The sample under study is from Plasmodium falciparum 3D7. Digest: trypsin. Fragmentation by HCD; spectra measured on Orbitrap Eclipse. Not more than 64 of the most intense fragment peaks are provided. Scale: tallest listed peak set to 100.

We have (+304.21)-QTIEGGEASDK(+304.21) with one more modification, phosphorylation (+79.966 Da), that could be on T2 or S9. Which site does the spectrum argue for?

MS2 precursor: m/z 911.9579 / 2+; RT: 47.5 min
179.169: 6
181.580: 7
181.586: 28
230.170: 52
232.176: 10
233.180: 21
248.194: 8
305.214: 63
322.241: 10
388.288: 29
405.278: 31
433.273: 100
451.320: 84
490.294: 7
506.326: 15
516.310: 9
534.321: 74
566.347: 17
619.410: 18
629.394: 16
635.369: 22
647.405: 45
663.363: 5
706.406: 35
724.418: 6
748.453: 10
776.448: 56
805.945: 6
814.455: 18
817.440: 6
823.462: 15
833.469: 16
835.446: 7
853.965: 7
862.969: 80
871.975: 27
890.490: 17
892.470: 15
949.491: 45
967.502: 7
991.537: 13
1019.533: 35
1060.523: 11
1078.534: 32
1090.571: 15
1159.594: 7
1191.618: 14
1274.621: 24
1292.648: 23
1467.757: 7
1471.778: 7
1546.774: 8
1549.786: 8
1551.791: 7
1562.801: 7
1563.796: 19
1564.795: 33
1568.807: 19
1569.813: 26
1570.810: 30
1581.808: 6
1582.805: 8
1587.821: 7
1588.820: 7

A fit to b2+ at 534.321, b3+ at 647.405 and b4+ at 776.448 is obtained with S9 and not with T2. S9 carries the modification: (+304.21)-QTIEGGEAS(+79.97)DK(+304.21).

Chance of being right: 99%
Explained peaks:
- 433.273: b1+
- 451.320: y1+
- 862.969: precursor-H3PO4++
- 534.321: b2+
- 305.214: whole tag
- 776.448: b4+
- 949.491: y7-H3PO4+
- 647.405: b3+
- 706.406: y4-H3PO4+
- 1019.533: b7+
- 1078.534: y8-H3PO4+
- 405.278: a1+
- 1274.621: b10-H3PO4+
- 635.369: y3-H3PO4+
- 619.410: a3+
- 566.347: y2+
- 890.490: b6+
- 833.469: b5+
- 629.394: b3-H2O+
- 892.470: y6-H3PO4+
- 506.326: a2+
- 1090.571: b8+
- 1191.618: y9-H3PO4+
- 991.537: a7+
- 748.453: a4+
- 516.310: b2-H2O+
- 1159.594: b9-H3PO4+
- 835.446: y5-H3PO4+